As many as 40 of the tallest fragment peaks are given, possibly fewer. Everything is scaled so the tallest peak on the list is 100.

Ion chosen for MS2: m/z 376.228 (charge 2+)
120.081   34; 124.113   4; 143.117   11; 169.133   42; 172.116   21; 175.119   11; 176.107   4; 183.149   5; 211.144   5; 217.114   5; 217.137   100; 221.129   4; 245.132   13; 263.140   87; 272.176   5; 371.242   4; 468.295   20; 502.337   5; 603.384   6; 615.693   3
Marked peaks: y(1) = 175.119; y(2) = 272.176; y(3) = 371.242; y(4) = 468.295
Proposed sequence: SPVPVPR 75% / something else 25%

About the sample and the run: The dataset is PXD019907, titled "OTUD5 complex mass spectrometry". Sample origin: Homo sapiens. The peptides result from digestion with trypsin. Run on Q Exactive HF, fragmented with HCD.